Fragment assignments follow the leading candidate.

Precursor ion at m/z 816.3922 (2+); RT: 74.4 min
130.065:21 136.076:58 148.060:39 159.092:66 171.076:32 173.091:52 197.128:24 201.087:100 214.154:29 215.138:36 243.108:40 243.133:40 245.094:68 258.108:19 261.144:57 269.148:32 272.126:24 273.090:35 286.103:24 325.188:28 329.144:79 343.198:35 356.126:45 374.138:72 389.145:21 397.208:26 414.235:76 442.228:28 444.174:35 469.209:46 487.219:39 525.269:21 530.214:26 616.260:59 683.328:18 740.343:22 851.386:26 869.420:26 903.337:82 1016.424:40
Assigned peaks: y1 +E = 148.060, y2 +I = 261.144, b2 +(+26.02)-DM = 273.090, b3 +T = 374.138, b4 +L = 487.219, b5 +E = 616.260, b8 +GDD = 903.337, b9 +L = 1016.424, y2-H2O = 243.133, b3-H2O = 356.126, b4-H2O = 469.209, a2 = 245.094
Peptide call: (+26.02)-DMTLEGDDLILEIE - 90%
Modifications: an acetaldehyde adduct on the N-terminus
Intensity explained: 38%
Stretches of unproven order: D1-M2, G6-D8, I10-E12

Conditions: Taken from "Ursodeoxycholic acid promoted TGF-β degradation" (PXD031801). The biological material was derived from Mus musculus. The sample: strain: HEK293T; material: immunoprecipitate from cells. Digestion protease: trypsin. Fragmentation: HCD; instrument: Orbitrap Fusion Lumos.